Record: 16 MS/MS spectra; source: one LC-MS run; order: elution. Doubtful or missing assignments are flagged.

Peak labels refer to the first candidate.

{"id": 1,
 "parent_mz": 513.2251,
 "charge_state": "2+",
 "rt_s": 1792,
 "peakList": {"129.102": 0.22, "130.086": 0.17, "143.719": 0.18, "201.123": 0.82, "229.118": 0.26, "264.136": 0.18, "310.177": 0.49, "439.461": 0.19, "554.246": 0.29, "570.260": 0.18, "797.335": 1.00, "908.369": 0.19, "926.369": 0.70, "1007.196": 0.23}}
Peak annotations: 310.18 y2 +YK; 554.25 y4 +DQ(+0.98); 797.34 y6 +NE; 926.37 y7 +E; 229.12 b2 +VE; 129.10 y1-H2O; 130.09 y1-NH3; 908.37 y7-H2O; 201.12 a2
Sequences that fit:
* VENEDQ(+0.98)YK - fairly confident
* VEN(+0.98)EDQYK - doubtful
Modifications: deamidation on Q6
Matched intensity: 81%
Source protein: Cytochrome c oxidase subunit 6, mitochondrial (COX6, P00427)
Taxon: Saccharomyces cerevisiae
Precursor neutral mass: 1024.436 Da

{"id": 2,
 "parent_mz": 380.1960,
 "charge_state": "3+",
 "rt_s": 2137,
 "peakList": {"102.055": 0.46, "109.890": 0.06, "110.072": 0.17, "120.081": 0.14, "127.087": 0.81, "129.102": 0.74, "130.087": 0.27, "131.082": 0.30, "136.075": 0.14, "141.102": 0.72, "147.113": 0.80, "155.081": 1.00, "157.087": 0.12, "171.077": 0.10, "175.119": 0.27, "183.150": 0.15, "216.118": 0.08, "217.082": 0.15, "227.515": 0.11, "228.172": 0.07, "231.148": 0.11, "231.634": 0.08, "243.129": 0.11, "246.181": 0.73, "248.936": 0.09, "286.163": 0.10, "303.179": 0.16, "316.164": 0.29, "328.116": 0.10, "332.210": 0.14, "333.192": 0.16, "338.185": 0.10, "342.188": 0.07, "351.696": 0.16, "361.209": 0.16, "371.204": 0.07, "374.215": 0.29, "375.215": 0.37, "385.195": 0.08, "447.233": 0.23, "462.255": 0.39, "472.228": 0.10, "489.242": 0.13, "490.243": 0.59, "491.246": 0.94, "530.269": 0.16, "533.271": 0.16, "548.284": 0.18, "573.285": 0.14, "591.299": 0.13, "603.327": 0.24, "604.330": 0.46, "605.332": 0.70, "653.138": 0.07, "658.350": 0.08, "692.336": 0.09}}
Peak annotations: 147.11 y1 +K; 246.18 y2 +V; 361.21 y3 +D; 462.26 y4 +T; 231.63 y4²⁺; 591.30 y5 +E; 333.19 b2 +K(+57.02)F; 447.23 b3 +N; 548.28 b4 +T; 129.10 y1-H2O; 130.09 y1-NH3; 228.17 y2-H2O; 573.29 y5-H2O; 316.16 b2-NH3; 530.27 b4-H2O; 102.06 immonium E; 120.08 immonium F
Sequences that fit:
* K(+57.02)FNTETDVK - tentative
* (+57.02)-KFNTETDVK - doubtful
Precursor neutral mass: 1137.566 Da

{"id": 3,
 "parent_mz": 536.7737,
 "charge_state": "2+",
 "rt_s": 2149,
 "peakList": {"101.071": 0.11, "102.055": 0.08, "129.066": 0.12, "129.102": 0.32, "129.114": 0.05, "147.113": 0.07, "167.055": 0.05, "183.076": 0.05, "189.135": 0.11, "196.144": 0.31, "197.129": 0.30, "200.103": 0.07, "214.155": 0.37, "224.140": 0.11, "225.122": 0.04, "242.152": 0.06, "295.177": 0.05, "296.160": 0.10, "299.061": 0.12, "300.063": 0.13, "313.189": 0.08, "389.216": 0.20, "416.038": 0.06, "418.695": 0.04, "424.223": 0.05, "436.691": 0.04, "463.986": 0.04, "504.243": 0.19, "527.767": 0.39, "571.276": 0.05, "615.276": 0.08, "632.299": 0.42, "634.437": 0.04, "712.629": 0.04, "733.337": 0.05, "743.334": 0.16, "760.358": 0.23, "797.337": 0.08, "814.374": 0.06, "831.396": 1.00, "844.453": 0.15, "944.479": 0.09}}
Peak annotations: 189.14 y1 +R(+14.02); 389.22 y3 +AE; 504.24 y4 +D; 632.30 y5 +Q; 760.36 y6 +Q; 831.40 y7 +A; 944.48 y8 +I; 242.15 b2 +QI; 313.19 b3 +A; 615.28 y5-NH3; 743.33 y6-NH3; 814.37 y7-NH3; 224.14 b2-H2O; 225.12 b2-NH3; 295.18 b3-H2O; 296.16 b3-NH3; 424.22 b4-NH3; 101.07 a1; 214.16 a2; 527.77 parent-H2O²⁺; 200.10 int AQ; 102.06 immonium E
Sequences that fit:
* QIAQQDAER(+14.02) - tentative
* QIAQQDAE(+14.02)R - doubtful
Source protein: Prohibitin-1 (PHB1, P40961)
Taxon: Saccharomyces cerevisiae
Precursor neutral mass: 1071.533 Da

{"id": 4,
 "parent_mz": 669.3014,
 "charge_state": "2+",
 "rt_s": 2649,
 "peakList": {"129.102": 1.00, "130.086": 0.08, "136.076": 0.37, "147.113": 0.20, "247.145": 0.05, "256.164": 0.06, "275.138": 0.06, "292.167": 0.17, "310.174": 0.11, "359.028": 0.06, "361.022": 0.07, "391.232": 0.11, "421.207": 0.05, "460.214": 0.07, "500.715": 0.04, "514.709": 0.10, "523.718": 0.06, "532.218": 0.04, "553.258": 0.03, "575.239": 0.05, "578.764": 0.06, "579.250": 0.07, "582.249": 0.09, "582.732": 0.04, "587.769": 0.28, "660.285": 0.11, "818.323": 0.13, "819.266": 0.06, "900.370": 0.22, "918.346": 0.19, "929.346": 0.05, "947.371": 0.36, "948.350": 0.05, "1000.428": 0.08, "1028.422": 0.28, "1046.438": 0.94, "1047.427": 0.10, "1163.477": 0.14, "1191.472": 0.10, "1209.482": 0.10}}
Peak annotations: 147.11 y1 +K; 310.17 y2 +Y; 575.24 y4 +D(+21.98)Q; 818.32 y6 +NE; 947.37 y7 +E; 1046.44 y8 +V; 523.72 y8²⁺; 587.77 y9²⁺ +K; 292.17 b2 +YK; 391.23 b3 +V; 900.37 b7; 1028.42 b8 +Q; 514.71 b8²⁺; 1191.47 b9 +Y; 129.10 y1-H2O; 130.09 y1-NH3; 421.21 y3-NH3; 929.35 y7-H2O; 578.76 y9-H2O²⁺; 579.25 y9-NH3²⁺; 275.14 b2-NH3; 1000.43 a8; 660.29 parent-H2O²⁺; 136.08 immonium Y
Sequences that fit:
* YKVENEDQYK, carrying a sodium ion in place of a proton (+21.982 Da) at an undetermined site - fairly confident
Source protein: Cytochrome c oxidase subunit 6, mitochondrial (COX6, P00427)
Taxon: Saccharomyces cerevisiae
Precursor neutral mass: 1336.588 Da

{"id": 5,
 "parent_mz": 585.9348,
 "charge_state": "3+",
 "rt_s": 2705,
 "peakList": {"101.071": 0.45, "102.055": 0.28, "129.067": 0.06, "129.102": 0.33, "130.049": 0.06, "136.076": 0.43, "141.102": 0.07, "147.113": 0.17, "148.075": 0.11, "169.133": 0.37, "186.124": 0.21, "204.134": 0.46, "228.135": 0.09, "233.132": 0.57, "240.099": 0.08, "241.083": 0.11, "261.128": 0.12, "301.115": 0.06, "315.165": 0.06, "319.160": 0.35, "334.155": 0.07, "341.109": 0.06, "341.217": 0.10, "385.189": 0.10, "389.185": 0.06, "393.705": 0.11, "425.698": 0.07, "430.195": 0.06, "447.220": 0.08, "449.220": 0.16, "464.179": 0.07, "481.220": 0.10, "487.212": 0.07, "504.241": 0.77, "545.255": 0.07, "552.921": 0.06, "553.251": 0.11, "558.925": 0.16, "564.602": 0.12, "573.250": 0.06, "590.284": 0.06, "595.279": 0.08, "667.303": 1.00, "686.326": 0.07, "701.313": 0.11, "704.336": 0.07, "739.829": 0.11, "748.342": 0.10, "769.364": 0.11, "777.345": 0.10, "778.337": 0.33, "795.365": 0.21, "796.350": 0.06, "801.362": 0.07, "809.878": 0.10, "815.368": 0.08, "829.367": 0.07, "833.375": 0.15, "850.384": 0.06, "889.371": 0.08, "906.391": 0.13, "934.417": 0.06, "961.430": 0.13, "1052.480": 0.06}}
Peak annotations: 147.11 y1 +K; 204.13 y2 +G; 319.16 y3 +N(+0.98); 447.22 y4 +Q; 504.24 y5 +G; 667.30 y6 +Y; 334.16 y6²⁺; 795.37 y7 +Q; 1052.48 y9 +EQ; 748.34 y13²⁺; 261.13 b2 +M(+15.99)L; 704.34 b6; 833.38 b7 +E; 961.43 b8 +Q; 481.22 b8²⁺; 545.26 b9²⁺ +Q; 129.10 y1-H2O; 186.12 y2-H2O; 430.20 y4-NH3; 487.21 y5-NH3; 778.34 y7-NH3; 906.39 y8-NH3; 739.83 y13-NH3²⁺; 686.33 b6-H2O; 815.37 b7-H2O; 796.35 b14-H2O²⁺; 233.13 a2; 564.60 parent-CH4SO³⁺; 301.12 int GQN(+0.98); 315.17 int GKE; 464.18 int YGQN(+0.98); 101.07 immonium Q; 102.06 immonium E; 136.08 immonium Y
Sequences that fit:
* M(+15.99)LGKEEEQQYGQN(+0.98)GK - confident
Modifications: oxidation on M1 and deamidation on N13
Matched intensity: 72%
Source protein: PUP1 protein homolog (YIL077C, P40508)
Taxon: Saccharomyces cerevisiae
Precursor neutral mass: 1754.783 Da

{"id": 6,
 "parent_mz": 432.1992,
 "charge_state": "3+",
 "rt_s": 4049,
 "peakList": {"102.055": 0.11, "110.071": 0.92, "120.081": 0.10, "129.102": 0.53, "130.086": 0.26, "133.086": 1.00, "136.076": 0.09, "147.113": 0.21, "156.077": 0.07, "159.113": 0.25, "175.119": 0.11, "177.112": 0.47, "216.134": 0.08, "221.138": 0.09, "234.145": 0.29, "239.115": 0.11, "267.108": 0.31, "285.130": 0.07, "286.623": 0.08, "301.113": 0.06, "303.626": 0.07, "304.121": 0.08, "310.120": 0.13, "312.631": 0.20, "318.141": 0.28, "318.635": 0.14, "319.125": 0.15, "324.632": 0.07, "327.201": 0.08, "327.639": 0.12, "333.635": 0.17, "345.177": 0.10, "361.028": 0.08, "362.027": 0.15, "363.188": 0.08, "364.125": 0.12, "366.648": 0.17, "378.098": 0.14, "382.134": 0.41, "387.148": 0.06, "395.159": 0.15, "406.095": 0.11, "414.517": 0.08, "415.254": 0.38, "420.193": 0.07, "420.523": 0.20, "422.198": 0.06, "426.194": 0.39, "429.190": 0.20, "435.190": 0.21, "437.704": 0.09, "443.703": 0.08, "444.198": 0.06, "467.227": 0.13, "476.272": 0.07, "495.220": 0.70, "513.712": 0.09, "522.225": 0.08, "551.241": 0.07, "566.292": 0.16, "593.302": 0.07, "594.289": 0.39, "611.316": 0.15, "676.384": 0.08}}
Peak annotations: none made
Sequences that fit: unassigned
Precursor neutral mass: 1293.576 Da

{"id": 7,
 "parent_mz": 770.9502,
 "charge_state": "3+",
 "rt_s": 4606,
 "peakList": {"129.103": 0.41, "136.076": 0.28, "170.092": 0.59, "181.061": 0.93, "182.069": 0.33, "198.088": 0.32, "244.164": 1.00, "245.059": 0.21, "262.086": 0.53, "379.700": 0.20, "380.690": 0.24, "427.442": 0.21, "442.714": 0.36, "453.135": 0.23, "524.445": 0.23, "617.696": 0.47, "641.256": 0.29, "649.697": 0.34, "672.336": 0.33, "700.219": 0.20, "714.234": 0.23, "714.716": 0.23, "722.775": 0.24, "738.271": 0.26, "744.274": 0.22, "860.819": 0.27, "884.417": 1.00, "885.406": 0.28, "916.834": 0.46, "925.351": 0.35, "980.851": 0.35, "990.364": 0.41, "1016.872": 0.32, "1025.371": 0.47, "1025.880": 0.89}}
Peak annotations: 244.16 y2 +PK; 672.34 y6; 884.42 y8 +PD; 442.71 y8²⁺; 722.78 y12²⁺; 860.82 y14²⁺ +FE; 925.35 y15²⁺ +E; 1025.37 y17²⁺ +AE; 262.09 b2 +NM(+15.99); 738.27 b6; 129.10 y1-H2O; 916.83 y15-NH3²⁺; 980.85 y16-H2O²⁺; 1016.87 y17-NH3²⁺; 198.09 b2-CH4SO; 245.06 b2-NH3; 641.26 int PDEQGN; 136.08 immonium Y; 1025.88 y17²⁺ iso1
Sequences that fit:
* NM(+15.99)AEEFEYDDEPDEQGNPK with a potassium ion in place of a proton (+37.956 Da) (unlocalised) - tentative
Precursor neutral mass: 2309.829 Da

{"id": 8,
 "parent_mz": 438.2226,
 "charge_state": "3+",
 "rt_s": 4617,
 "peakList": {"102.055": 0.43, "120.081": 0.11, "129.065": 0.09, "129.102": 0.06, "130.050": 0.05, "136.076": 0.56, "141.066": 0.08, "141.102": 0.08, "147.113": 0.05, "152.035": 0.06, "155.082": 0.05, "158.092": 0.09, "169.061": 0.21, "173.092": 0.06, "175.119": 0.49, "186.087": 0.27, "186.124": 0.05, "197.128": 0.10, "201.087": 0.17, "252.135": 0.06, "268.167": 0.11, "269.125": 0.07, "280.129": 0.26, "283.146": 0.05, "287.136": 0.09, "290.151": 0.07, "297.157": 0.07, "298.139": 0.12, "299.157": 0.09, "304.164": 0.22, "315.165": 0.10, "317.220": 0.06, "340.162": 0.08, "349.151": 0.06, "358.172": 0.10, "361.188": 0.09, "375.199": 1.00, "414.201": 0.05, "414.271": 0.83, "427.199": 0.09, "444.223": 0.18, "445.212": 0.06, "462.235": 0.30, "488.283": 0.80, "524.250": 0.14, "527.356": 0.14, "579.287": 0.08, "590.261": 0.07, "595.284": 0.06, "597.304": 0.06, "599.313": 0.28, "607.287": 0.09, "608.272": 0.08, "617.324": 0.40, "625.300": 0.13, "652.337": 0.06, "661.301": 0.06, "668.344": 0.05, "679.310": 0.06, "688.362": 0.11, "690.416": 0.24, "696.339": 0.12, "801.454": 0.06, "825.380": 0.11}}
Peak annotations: 175.12 y1 +R; 304.16 y2 +E; 375.20 y3 +A; 488.28 y4 +L; 617.32 y5 +E; 688.36 y6 +A; 315.17 b2 +(+57.02)-EK; 462.24 b3 +F; 625.30 b4 +Y; 696.34 b5 +A; 825.38 b6 +E; 158.09 y1-NH3; 287.14 y2-NH3; 358.17 y3-NH3; 599.31 y5-H2O; 297.16 b2-H2O; 298.14 b2-NH3; 444.22 b3-H2O; 445.21 b3-NH3; 607.29 b4-H2O; 608.27 b4-NH3; 679.31 b5-NH3; 340.16 b5-NH3²⁺; 597.30 a4; 668.34 a5; 173.09 int AE-CO; 201.09 int AE; 102.06 immonium E; 120.08 immonium F; 136.08 immonium Y
Sequences that fit:
* (+57.02)-EKFYAELAER - doubtful
* EK(+57.02)FYAELAER - doubtful
* E(+57.02)KFYAELAER - doubtful
Precursor neutral mass: 1311.646 Da

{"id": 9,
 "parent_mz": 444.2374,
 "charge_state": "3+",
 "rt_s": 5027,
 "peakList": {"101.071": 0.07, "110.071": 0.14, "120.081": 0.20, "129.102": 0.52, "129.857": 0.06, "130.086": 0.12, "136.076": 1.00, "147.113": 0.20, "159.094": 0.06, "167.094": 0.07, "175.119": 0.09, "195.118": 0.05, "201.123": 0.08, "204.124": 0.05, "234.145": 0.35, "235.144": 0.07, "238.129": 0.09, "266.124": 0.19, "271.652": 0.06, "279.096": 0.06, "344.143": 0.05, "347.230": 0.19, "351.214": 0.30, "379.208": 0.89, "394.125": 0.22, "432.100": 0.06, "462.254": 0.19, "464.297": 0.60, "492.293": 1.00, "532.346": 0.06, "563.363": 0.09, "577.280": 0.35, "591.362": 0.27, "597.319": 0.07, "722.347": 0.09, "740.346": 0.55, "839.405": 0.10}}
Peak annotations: 147.11 y1 +K; 234.15 y2 +S; 347.23 y3 +L; 462.25 y4 +D; 577.28 y5 +D; 740.35 y6 +Y; 839.41 y7 +V; 266.12 b2 +H(+57.02)A; 379.21 b3 +L; 492.29 b4 +I; 591.36 b5 +V; 129.10 y1-H2O; 130.09 y1-NH3; 167.09 a1; 238.13 a2; 351.21 a3; 464.30 a4; 563.36 a5; 201.12 int LS; 279.10 int YD; 344.14 int DDL; 394.13 int YDD; 110.07 immonium H; 136.08 immonium Y
Sequences that fit:
* H(+57.02)ALIVYDDLSK - tentative
* (+57.02)-HALIVYDDLSK - doubtful
Precursor neutral mass: 1329.690 Da

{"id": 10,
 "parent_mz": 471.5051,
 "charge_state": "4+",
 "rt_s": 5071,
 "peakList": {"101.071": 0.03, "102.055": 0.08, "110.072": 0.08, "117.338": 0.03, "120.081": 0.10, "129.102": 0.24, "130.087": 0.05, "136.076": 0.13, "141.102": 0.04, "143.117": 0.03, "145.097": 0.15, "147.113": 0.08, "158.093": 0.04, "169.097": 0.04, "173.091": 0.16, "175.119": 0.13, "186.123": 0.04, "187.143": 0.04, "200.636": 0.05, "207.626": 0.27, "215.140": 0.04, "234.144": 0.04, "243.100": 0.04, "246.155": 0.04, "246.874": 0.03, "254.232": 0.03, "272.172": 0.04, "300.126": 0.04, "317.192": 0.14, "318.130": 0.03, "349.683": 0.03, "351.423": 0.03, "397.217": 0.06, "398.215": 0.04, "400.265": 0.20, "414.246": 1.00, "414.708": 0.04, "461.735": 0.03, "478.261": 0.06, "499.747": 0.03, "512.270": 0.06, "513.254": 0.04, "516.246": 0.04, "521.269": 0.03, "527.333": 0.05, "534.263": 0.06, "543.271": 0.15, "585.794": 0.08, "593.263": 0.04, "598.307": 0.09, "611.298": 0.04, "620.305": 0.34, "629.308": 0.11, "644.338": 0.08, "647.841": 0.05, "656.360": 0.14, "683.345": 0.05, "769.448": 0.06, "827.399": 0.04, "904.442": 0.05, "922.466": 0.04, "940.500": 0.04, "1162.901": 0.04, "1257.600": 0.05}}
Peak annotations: 175.12 y1 +R; 246.16 y2 +A; 317.19 y3 +A; 414.25 y4 +P; 207.63 y4²⁺; 527.33 y5 +L; 173.09 b2 +TA; 349.68 b6²⁺; 827.40 b7 +E; 940.50 b8 +L; 521.27 b9²⁺ +T; 585.79 b10²⁺ +E; 1257.60 b11 +S; 629.31 b11²⁺; 158.09 y1-NH3; 397.22 y4-NH3; 922.47 b8-H2O; 461.74 b8-H2O²⁺; 512.27 b9-H2O²⁺; 620.31 b11-H2O²⁺; 145.10 a2; 141.10 int PA-CO; 169.10 int PA; 187.14 int LT-CO; 215.14 int LT; 318.13 int TES; 102.06 immonium E; 110.07 immonium H; 120.08 immonium F
Sequences that fit:
* TAFKPH(+15.99)ELTESVLPAAR - tentative
* TAFKP(+15.99)HELTESVLPAAR - doubtful
Precursor neutral mass: 1881.991 Da

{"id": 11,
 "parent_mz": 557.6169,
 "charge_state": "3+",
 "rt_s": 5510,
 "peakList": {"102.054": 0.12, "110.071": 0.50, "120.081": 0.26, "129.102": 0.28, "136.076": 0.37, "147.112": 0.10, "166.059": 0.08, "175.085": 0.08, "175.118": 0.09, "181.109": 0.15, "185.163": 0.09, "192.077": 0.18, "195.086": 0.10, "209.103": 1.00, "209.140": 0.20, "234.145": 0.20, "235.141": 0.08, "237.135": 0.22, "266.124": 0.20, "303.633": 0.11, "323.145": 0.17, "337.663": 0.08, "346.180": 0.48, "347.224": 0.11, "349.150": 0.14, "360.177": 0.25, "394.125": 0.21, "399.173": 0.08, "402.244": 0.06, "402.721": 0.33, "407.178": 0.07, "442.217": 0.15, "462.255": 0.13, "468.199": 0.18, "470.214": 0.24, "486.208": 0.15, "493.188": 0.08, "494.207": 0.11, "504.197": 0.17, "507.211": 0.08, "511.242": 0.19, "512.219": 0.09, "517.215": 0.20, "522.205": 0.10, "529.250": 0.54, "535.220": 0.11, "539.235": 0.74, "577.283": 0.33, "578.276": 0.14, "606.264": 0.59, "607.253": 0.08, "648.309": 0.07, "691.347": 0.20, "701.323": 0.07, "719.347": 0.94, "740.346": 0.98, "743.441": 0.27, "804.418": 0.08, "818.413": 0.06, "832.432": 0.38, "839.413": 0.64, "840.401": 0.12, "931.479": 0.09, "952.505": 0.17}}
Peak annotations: 147.11 y1 +K; 234.15 y2 +S; 347.22 y3 +L; 462.26 y4 +D; 577.28 y5 +D; 740.35 y6 +Y; 839.41 y7 +V; 952.51 y8 +I; 535.22 b5; 606.26 b6 +A; 303.63 b6²⁺; 719.35 b7 +L; 360.18 b7²⁺; 832.43 b8 +I; 129.10 y1-H2O; 517.22 b5-H2O; 691.35 a7; 181.11 int HA-CO; 209.10 int HA; 394.13 int YDD; 507.21 int YDDL; 110.07 immonium H; 136.08 immonium Y
Sequences that fit:
* DN(-17.03)GKHALIVYDDLSK - leaning
Precursor neutral mass: 1669.829 Da

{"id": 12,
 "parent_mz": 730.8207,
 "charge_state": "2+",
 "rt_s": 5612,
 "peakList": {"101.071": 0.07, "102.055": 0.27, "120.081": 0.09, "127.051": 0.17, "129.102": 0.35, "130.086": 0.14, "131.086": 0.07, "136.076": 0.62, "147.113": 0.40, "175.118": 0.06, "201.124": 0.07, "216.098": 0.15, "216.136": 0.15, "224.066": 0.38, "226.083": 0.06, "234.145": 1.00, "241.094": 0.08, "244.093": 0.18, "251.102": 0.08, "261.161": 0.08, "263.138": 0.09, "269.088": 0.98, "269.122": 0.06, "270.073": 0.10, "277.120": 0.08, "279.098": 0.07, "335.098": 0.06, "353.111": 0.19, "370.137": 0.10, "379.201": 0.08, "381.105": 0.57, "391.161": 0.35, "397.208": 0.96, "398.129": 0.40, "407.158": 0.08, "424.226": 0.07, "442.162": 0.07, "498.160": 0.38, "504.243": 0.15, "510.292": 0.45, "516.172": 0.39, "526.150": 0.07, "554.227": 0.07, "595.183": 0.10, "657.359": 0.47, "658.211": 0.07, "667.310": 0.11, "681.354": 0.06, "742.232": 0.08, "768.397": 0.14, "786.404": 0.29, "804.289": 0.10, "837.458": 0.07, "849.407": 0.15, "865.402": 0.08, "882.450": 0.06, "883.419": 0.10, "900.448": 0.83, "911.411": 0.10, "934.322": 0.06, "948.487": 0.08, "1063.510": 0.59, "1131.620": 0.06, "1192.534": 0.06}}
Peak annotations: 147.11 y1 +K; 234.15 y2 +S; 397.21 y3 +Y; 510.29 y4 +L; 657.36 y5 +F; 786.40 y6 +E; 900.45 y7 +N; 1063.51 y8 +Y; 269.09 b3 +N(-17.03)GN; 398.13 b4 +E; 129.10 y1-H2O; 130.09 y1-NH3; 216.14 y2-H2O; 379.20 y3-H2O; 768.40 y6-H2O; 883.42 y7-NH3; 381.11 b4-NH3; 658.21 b6-NH3; 934.32 b8-NH3; 127.05 a2; 241.09 a3; 370.14 a4; 216.10 int NE-CO; 226.08 int NE-H2O; 244.09 int NE; 251.10 int YS; 261.16 int FL; 277.12 int EF; 391.16 int NEF; 407.16 int NEY; 424.23 int FLY; 504.24 int NEFL; 554.23 int YNEF; 102.06 immonium E; 120.08 immonium F; 136.08 immonium Y
Sequences that fit:
* N(-17.03)GNEYNEFLYSK - doubtful
* NGN(-17.03)EYNEFLYSK - doubtful
Precursor neutral mass: 1459.627 Da

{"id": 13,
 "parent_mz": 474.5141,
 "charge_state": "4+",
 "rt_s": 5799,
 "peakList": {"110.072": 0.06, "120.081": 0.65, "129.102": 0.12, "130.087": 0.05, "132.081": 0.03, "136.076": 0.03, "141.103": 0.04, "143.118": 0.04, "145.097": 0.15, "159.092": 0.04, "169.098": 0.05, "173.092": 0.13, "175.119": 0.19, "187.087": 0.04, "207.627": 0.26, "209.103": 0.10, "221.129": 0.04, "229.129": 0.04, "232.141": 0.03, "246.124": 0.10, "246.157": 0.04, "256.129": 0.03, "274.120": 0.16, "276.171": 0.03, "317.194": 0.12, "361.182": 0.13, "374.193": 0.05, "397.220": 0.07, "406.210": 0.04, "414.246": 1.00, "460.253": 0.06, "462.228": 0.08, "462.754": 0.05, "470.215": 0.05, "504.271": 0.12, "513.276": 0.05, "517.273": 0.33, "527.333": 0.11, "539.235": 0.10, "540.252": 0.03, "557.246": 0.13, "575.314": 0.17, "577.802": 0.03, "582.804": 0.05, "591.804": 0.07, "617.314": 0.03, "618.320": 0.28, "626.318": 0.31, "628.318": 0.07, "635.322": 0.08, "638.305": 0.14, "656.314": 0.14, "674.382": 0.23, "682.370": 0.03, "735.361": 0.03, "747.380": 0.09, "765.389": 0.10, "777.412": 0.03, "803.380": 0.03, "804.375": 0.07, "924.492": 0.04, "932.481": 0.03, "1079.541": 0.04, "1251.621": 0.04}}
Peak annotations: none made
Sequences that fit: no peptide assigned
Precursor neutral mass: 1894.027 Da

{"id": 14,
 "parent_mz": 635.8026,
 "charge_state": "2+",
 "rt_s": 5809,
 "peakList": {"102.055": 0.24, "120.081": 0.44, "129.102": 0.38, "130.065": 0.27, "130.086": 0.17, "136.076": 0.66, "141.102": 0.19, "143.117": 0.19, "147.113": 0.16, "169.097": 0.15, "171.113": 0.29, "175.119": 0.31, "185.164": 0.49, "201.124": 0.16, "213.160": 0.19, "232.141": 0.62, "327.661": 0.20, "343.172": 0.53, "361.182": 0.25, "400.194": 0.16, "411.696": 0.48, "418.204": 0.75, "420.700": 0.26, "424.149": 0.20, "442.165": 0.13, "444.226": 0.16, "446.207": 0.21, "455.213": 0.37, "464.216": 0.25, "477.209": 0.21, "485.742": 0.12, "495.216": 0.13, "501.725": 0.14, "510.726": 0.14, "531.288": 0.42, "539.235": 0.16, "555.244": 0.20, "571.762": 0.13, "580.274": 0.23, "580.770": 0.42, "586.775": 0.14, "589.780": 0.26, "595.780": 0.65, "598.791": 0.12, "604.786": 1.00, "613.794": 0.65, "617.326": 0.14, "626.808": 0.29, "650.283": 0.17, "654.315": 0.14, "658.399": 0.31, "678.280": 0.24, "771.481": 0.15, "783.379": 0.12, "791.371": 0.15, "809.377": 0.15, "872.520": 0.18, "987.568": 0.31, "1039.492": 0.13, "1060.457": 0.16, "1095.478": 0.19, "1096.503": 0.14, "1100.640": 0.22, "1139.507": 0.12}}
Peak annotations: 175.12 y1 +R; 232.14 y2 +G; 361.18 y3 +E; 171.11 b2 +IG; 809.38 b7; 343.17 y3-H2O; 1139.51 y10-H2O; 678.28 b6-H2O; 791.37 b7-H2O; 143.12 a2; 102.06 immonium E
Sequences that fit:
* IGESWVITEGR with an aluminium ion in place of three protons (+23.958 Da); the site is not settled - fairly confident
Source protein: Cytochrome c oxidase subunit 26, mitochondrial (COX26, Q2V2P9)
Taxon: Saccharomyces cerevisiae
Precursor neutral mass: 1269.591 Da

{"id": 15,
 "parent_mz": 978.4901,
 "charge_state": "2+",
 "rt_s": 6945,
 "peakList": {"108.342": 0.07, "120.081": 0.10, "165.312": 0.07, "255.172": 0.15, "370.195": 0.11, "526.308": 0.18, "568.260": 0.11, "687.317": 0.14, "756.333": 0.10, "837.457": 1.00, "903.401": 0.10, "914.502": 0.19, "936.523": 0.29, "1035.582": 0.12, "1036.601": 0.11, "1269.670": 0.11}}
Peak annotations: 526.31 y4; 837.46 y7 +PVD; 936.52 y8 +V; 1035.58 y9 +V; 1269.67 y11 +SM(+15.99); 255.17 b2 +(+27.99)-LL; 370.20 b3 +D; 687.32 b6 +TDT; 568.26 b5-H2O; 756.33 b7-H2O
Sequences that fit:
* (+27.99)-LLDTDTSM(+15.99)VVPVDTHIR - doubtful
Precursor neutral mass: 1954.966 Da

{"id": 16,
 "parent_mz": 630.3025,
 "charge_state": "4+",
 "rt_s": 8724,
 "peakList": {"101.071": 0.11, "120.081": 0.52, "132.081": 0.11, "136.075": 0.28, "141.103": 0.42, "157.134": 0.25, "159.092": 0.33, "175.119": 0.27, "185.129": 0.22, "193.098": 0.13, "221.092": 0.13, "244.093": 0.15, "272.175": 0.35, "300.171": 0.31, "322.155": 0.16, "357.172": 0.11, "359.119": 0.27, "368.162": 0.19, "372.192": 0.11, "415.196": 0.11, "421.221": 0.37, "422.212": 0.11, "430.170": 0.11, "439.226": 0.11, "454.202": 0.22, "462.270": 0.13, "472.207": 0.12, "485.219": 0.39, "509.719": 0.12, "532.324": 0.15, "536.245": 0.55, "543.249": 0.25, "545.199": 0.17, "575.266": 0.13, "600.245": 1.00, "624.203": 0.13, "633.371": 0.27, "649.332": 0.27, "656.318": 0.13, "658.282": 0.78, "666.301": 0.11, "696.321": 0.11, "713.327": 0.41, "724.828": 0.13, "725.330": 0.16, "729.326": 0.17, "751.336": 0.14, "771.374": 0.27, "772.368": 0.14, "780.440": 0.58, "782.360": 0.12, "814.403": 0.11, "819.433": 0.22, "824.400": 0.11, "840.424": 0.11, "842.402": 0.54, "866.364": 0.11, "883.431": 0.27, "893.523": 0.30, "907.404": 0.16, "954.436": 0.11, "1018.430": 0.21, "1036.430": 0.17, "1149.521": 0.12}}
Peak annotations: 175.12 y1 +R; 322.16 y2 +M(+15.99); 485.22 y3 +Y; 600.25 y4 +D; 713.33 y5 +L; 357.17 y5²⁺; 883.43 y7 +GL; 1036.43 y8 +E(+23.96); 1149.52 y9 +I; 575.27 y9²⁺; 782.36 y14²⁺; 300.17 b2 +LW; 415.20 b3 +D; 543.25 b4 +Q; 658.28 b5 +D; 771.37 b6 +I; 842.40 b7 +A; 421.22 y3-CH4SO; 536.25 y4-CH4SO; 649.33 y5-CH4SO; 819.43 y7-CH4SO; 1018.43 y8-H2O; 509.72 y8-H2O²⁺; 824.40 b7-H2O; 272.18 a2; 157.13 int IA-CO; 185.13 int IA; 244.09 int DQ; 359.12 int DQD; 430.17 int WDQ; 472.21 int DQDI; 545.20 int WDQD; 101.07 immonium Q; 136.08 immonium Y; 159.09 immonium W
Sequences that fit:
* LWDQDIAIAGTGQIEGLLDYM(+15.99)R with an aluminium ion in place of three protons (+23.958 Da); the site is not settled - fairly confident
Source protein: Cytochrome b-c1 complex subunit 1, mitochondrial (COR1, P07256)
Taxon: Saccharomyces cerevisiae
Precursor neutral mass: 2517.181 Da

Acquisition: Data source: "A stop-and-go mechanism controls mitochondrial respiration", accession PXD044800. organism=Saccharomyces cerevisiae. The sample: material: mitochondria. Proteins were cut into peptides with trypsin. MS instrument: Orbitrap Exploris 480.